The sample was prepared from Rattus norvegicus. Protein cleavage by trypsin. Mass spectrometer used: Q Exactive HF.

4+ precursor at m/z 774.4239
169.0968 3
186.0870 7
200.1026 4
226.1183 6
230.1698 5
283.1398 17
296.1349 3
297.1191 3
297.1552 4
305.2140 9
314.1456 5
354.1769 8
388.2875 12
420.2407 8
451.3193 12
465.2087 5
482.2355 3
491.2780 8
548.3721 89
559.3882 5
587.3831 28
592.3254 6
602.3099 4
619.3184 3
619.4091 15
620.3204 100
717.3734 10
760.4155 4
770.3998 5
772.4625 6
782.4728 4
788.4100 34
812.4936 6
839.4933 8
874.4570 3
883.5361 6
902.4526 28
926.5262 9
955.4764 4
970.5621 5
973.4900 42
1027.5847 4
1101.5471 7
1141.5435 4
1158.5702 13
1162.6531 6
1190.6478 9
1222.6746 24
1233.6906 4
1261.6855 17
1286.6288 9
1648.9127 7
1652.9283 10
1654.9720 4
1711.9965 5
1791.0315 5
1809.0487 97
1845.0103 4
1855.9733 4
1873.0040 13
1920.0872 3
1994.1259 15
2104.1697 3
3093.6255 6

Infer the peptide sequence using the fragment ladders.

Precursor (4+) at m/z 774.4239: neutral mass 3093.666 Da.

Reading the y ions from the C-terminus, with water plus a proton (19.018) as the start:
y1 451.3193: +432.3015 = K(+304.21)
y2 548.3721: +97.0528 = P
y3 619.4091: +71.0370 = A
y4 782.4728: +163.0637 = Y
y5 839.4933: +57.0205 = G
y6 926.5262: +87.0329 = S
y? 1222.6746: +296.1484 = unidentified residues
y? 1654.9720: +432.2974 = K(+304.21)
y? 1711.9965: +57.0245 = G
y? 1809.0487: +97.0522 = P
y? 1994.1259: +185.0772 = a gap that could be A + N, or G + Q
MH+ - last y ion: 1100.55 = unidentified residues

Stepping through the b ions from the N-terminus, beginning from a proton (1.007):
b1 420.2407: +419.2334 = D with the terminal +304.21
b2 491.2780: +71.0373 = A
b3 620.3204: +129.0424 = E
b4 717.3734: +97.0530 = P
b5 788.4100: +71.0366 = A
b6 902.4526: +114.0426 = N
b7 973.4900: +71.0374 = A
b8 1101.5471: +128.0571 = Q
b9 1158.5702: +57.0231 = G
b10 1286.6288: +128.0586 = Q
b? 1873.0040: +586.3752 = unidentified residues

The steps fix [+304.2071]-DAEPANAQGQPGK[+304.2071](296.1484 Da)SGYAPK[+304.2071], where a mass stands for residues that they leave open.

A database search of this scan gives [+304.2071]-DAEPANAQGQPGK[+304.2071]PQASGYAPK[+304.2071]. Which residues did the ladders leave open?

The gap of 296.1484 is PQA, calculated 296.148.
Whole peptide: calculated 3093.666 Da, measured 3093.666.

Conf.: secure
What each peak is:
int PA	169.0968
int AN	186.0870
int AQ	200.1026
int QP	226.1183
int PAN	283.1398
int PQA	297.1552
whole tag	305.2140
int NAQ	314.1456
int PANA	354.1769
b(1)	420.2407
y(1)	451.3193
int PANAQ	482.2355
b(2)	491.2780
y(2)	548.3721
int PGK[+304.2071]	587.3831
a(3)	592.3254
b(3)-H2O	602.3099
y(3)	619.4091
b(3)	620.3204
b(4)	717.3734
a(5)	760.4155
b(5)-H2O	770.3998
y(4)	782.4728
b(5)	788.4100
int PGK[+304.2071]PQ	812.4936
y(5)	839.4933
a(6)	874.4570
int PGK[+304.2071]PQA	883.5361
b(6)	902.4526
y(6)	926.5262
b(7)-H2O	955.4764
b(7)	973.4900
b(8)	1101.5471
b(9)-NH3	1141.5435
b(9)	1158.5702
y(9)	1222.6746
b(10)	1286.6288
y(10)	1654.9720
y(11)	1711.9965
y(12)-H2O	1791.0315
y(12)	1809.0487
a(13)	1845.0103
b(13)-NH3	1855.9733
b(13)	1873.0040
y(13)-NH3	1920.0872
y(14)	1994.1259
y(15)-H2O	2104.1697